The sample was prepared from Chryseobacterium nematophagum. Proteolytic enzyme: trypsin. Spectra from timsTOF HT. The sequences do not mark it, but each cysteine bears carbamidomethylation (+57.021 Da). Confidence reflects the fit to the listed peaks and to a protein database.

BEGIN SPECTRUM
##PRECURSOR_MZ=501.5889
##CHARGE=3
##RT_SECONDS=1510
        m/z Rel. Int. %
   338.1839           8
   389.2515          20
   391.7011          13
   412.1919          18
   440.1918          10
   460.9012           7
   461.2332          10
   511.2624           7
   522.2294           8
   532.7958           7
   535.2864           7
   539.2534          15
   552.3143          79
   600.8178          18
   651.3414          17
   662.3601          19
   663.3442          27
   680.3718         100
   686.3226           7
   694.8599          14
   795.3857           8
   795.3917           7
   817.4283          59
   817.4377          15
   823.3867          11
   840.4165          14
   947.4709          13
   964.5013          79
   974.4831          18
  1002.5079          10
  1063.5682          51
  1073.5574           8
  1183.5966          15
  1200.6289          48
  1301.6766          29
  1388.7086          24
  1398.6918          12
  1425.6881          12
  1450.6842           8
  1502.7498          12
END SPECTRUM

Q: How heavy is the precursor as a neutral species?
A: With 1.00728 as the proton mass, (m/z − 1.00728) × 3 = 1501.745 Da.

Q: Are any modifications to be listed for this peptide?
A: No modifications to list.

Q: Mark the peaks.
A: 389.2515 is y3; 552.3143 is y4; 680.3718 is y5; 817.4283 is y6; 964.5013 is y7; 1063.5682 is y8; 1200.6289 is y9; 600.8178 is y9²⁺; 1301.6766 is y10; 651.3414 is y10²⁺; 1388.7086 is y11; 694.8599 is y11²⁺; 440.1918 is b4; 539.2534 is b5; 686.3226 is b6; 823.3867 is b7; 412.1919 is b7²⁺; 535.2864 is y4-NH3; 662.3601 is y5-H2O; 663.3442 is y5-NH3; 947.4709 is y7-NH3; 1183.5966 is y9-NH3; 522.2294 is b5-NH3; 511.2624 is a5; 795.3917 is a7; 1502.7498 is prec; 338.1839 is internal THV

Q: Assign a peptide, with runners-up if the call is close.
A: NSTHVFHQYTLR (high)

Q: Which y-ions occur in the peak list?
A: y3, y4, y5, y6, y7, y8, y9, y10 and y11.

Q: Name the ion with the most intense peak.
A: The peak at m/z 680.3718 is assigned to y5, which represents the last 5 residues (QYTLR), charge 1+.

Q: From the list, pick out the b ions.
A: b4, b5, b6 and b7.

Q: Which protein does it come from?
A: DegT/DnrJ/EryC1/StrS family aminotransferase (D1632_09295, A0A3M7LB74), residues 284 to 295; number of other genes with the same peptide: 1.